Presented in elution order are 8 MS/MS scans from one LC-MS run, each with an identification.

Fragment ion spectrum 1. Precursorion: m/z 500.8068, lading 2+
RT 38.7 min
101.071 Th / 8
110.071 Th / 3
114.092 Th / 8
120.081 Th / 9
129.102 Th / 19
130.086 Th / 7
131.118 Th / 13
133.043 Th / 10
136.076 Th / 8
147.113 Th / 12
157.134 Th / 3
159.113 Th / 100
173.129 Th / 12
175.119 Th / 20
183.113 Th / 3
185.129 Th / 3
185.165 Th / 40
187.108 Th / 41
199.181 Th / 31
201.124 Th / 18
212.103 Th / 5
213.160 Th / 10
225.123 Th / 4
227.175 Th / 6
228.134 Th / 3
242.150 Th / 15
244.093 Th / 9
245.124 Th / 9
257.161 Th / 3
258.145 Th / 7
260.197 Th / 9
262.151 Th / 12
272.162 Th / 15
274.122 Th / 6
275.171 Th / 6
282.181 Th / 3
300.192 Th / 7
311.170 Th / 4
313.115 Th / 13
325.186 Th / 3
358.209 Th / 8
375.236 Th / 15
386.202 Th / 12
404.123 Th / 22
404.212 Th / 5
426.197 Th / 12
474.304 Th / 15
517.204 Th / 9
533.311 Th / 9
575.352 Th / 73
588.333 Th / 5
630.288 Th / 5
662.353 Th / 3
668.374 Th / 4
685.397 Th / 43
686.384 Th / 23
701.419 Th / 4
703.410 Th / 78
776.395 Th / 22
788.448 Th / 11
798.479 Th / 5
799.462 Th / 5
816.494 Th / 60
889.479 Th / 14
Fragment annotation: 101.071 -> Imm-Q | 129.102 -> y1-H2O | 130.086 -> y1-NH3 | 147.113 -> y1 | 185.165 -> a2 | 213.160 -> b2 | 257.161 -> y2-H2O | 258.145 -> y2-NH3 | 275.171 -> y2 | 282.181 -> b3-H2O | 300.192 -> b3 | 386.202 -> y3-H2O | 404.212 -> y3 | 588.333 -> y5 | 701.419 -> y6 | 788.448 -> y7
Sequences that fit: {"VLSLAIEQK": "90%"}
Probably co-isolated: SVIQTVISR [z=2] - 175.119 -> y1 | 187.108 -> b2 | 262.151 -> y2 | 375.236 -> y3 | 474.304 -> y4 | 575.352 -> y5 | 703.410 -> y6 | 816.494 -> y7

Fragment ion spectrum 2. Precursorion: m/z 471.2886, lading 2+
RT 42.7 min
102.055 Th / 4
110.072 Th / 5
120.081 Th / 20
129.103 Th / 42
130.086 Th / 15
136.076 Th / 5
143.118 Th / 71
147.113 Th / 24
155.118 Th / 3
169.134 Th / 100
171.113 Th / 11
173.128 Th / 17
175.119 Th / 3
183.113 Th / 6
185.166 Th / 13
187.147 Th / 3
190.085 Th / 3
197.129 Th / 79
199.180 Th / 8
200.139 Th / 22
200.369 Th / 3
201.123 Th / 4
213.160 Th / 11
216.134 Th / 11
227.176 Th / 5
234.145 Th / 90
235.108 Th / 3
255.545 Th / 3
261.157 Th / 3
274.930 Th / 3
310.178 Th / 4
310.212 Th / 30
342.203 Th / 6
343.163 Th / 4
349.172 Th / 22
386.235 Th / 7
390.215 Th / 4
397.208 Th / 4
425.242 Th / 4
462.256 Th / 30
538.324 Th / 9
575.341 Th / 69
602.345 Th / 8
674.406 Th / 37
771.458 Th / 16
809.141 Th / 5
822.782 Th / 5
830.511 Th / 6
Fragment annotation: 129.103 -> y1-H2O | 130.086 -> y1-NH3 | 143.118 -> a2 | 147.113 -> y1 | 169.134 -> int PV-CO | 171.113 -> b2 | 185.166 -> int VI-CO | 197.129 -> int PV | 199.180 -> int IL-CO | 213.160 -> int VI | 216.134 -> y2-H2O | 227.176 -> int IL | 234.145 -> y2 | 310.212 -> int IPV | 342.203 -> int ILD | 349.172 -> y3 | 386.235 -> y7++ | 462.256 -> y4 | 538.324 -> int PVILD | 575.341 -> y5 | 674.406 -> y6 | 771.458 -> y7
Sequences that fit: {"GIPVILDSK": "99%"}

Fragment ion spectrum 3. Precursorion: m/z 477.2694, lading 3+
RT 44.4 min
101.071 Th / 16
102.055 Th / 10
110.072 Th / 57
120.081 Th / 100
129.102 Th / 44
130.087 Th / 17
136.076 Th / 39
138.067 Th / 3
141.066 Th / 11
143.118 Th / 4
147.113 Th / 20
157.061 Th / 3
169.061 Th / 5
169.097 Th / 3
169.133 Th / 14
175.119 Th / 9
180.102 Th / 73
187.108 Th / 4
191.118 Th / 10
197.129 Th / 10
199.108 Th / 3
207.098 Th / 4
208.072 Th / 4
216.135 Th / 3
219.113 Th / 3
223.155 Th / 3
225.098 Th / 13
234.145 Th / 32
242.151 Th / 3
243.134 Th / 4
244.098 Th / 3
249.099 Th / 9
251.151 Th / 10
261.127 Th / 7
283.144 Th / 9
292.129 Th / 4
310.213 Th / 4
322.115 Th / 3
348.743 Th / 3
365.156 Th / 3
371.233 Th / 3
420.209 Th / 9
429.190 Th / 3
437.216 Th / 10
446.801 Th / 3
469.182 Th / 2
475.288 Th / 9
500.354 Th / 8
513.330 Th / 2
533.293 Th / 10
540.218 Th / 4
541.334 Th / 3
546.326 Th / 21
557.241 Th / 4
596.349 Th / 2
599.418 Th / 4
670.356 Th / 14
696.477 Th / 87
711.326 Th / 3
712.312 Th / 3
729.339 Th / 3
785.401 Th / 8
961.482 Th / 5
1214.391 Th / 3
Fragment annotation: 101.071 -> Imm-Q | 102.055 -> Imm-E | 129.102 -> y1-H2O | 130.087 -> y1-NH3 | 147.113 -> y1 | 371.233 -> b3 | 475.288 -> y4 | 541.334 -> b5 | 546.326 -> y5 | 785.401 -> b7
Sequences that fit: {"KIEGLEDVASQLK": "90%"}

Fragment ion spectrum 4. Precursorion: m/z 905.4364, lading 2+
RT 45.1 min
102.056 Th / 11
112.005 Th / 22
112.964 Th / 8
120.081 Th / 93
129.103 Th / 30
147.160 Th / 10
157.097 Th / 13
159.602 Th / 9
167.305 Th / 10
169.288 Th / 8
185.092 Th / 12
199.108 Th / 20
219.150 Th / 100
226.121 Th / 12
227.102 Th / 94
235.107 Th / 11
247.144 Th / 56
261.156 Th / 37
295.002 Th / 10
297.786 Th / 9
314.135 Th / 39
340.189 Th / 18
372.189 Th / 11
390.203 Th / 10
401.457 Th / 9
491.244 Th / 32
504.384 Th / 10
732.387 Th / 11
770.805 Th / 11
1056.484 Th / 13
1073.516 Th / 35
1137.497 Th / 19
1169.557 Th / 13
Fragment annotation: 102.056 -> Imm-E | 120.081 -> Imm-F | 129.103 -> y1-H2O | 157.097 -> int SP-CO | 185.092 -> int SP | 199.108 -> int PE-CO | 219.150 -> a2 | 227.102 -> int PE | 235.107 -> int FS | 247.144 -> b2 | 261.156 -> y2 | 314.135 -> int SPE | 340.189 -> int PEI | 372.189 -> y3-H2O | 390.203 -> y3 | 491.244 -> y4 | 732.387 -> y6 | 1073.516 -> y9-CH4SO | 1137.497 -> y9
Sequences that fit: {"VFSPEIM(+15.99)EELQTENK": "90%"}

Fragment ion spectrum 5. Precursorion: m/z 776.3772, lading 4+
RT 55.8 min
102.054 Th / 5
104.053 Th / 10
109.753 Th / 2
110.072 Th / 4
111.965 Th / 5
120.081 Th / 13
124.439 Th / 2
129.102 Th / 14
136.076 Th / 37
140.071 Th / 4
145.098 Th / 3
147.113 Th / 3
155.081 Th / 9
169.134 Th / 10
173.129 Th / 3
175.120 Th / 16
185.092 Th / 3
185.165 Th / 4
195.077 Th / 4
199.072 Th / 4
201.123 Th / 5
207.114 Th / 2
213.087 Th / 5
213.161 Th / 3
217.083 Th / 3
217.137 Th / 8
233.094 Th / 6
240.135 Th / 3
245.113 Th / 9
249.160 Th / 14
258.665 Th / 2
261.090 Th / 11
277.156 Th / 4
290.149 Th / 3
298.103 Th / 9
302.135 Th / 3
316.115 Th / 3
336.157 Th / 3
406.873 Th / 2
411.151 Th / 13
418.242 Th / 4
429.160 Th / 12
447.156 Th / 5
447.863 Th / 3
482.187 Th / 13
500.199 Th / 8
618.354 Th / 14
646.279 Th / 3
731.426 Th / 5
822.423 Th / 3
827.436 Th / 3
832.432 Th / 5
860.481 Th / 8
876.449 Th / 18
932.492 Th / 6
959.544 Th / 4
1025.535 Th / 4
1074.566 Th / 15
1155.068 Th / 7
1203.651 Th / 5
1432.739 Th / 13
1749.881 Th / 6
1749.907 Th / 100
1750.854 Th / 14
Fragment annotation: 102.054 -> a1 | 104.053 -> Imm-M | 136.076 -> Imm-Y | 155.081 -> int PG | 173.129 -> int IS-CO | 175.120 -> y1 | 199.072 -> int TD-H2O | 201.123 -> int IS | 213.087 -> b2-H2O | 217.083 -> int TD | 233.094 -> int ME-CO | 249.160 -> int YI-CO | 261.090 -> int ME | 277.156 -> int YI | 290.149 -> y2 | 298.103 -> int EAD-H2O | 316.115 -> int EAD | 336.157 -> int TAY | 418.242 -> y3 | 429.160 -> b4-H2O | 447.156 -> int MEAD | 500.199 -> b5-H2O | 618.354 -> y5 | 860.481 -> y7 | 959.544 -> y8 | 1074.566 -> y9 | 1155.068 -> y20++ | 1432.739 -> y12 | 1749.907 -> y15
Sequences that fit: {"ETDTAYIMEADLPGYTEKDVEISLKDR": "90%"}

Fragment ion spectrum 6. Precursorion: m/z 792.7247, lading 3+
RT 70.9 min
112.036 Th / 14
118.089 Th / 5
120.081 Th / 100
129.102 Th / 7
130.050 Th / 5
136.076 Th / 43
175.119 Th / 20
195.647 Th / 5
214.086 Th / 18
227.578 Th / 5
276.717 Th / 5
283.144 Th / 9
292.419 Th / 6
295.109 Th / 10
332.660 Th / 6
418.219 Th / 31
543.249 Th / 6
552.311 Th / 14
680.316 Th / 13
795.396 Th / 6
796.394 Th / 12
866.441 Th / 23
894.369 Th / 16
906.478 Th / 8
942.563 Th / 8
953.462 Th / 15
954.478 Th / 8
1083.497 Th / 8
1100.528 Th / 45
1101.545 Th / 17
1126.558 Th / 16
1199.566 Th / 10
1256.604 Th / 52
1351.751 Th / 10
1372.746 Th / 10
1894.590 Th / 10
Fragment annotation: 120.081 -> Imm-F | 136.076 -> Imm-Y | 175.119 -> y1 | 295.109 -> b2 | 552.311 -> y4 | 795.396 -> y6 | 866.441 -> y7 | 894.369 -> b8 | 953.462 -> y8 | 1083.497 -> y9-NH3 | 1100.528 -> y9 | 1256.604 -> y11
Sequences that fit: {"FM(+15.99)GIEGENLIGVFSANEYLTR": "90%"}

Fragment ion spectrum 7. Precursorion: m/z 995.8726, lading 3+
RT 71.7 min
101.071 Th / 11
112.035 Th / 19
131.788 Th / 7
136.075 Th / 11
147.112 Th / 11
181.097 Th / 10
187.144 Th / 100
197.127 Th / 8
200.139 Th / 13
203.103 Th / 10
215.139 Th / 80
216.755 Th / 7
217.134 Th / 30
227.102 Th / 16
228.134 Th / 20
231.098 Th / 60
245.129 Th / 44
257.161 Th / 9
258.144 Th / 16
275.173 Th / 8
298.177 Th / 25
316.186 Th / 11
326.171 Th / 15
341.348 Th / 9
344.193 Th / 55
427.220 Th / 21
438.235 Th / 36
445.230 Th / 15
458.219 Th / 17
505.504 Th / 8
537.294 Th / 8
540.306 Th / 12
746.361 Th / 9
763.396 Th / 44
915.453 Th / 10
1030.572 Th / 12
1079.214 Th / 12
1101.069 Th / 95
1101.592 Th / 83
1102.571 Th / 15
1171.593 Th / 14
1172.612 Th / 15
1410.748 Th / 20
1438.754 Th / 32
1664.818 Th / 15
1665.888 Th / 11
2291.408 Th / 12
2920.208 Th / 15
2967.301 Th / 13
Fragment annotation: 101.071 -> Imm-Q | 136.075 -> Imm-Y | 147.112 -> y1 | 187.144 -> a2 | 197.127 -> b2-H2O | 200.139 -> int LN-CO | 203.103 -> int TE-CO | 215.139 -> b2 | 217.134 -> int PF-CO | 227.102 -> int PE | 228.134 -> int LN | 231.098 -> int TE | 245.129 -> int PF | 257.161 -> y2-H2O | 258.144 -> y2-NH3 | 275.173 -> y2 | 298.177 -> b3-H2O | 316.186 -> b3 | 326.171 -> int PEV | 427.220 -> b4-H2O | 438.235 -> y3 | 445.230 -> b4 | 537.294 -> y4 | 540.306 -> b5-H2O | 746.361 -> y6-NH3 | 763.396 -> y6 | 1030.572 -> y9 | 1101.069 -> y20++
Sequences that fit: {"TLTELNIPFVLAGSIRDDGPLPEVYQK": "90%"}

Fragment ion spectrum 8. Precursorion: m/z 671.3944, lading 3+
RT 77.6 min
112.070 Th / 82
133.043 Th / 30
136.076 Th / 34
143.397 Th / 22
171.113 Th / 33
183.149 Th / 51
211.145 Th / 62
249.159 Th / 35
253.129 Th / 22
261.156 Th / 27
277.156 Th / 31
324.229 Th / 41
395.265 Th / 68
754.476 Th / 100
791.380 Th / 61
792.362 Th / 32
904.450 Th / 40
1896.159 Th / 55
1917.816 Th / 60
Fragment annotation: 133.043 -> Imm-C(cam) | 136.076 -> Imm-Y | 249.159 -> a2 | 261.156 -> y2 | 277.156 -> b2 | 324.229 -> int LPL | 395.265 -> int ALPL | 754.476 -> y7 | 791.380 -> b7 | 904.450 -> b8
Sequences that fit: {"YIC(+57.02)PSGILLGALPLIAVNK": "90%"}

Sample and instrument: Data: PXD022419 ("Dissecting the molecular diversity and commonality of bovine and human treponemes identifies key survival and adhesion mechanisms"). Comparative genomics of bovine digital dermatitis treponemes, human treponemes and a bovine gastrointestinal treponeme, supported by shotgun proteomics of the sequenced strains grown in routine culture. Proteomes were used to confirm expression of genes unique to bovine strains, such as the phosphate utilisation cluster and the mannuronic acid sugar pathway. Proteolysis was carried out with trypsin. Note that the instrument was Q Exactive.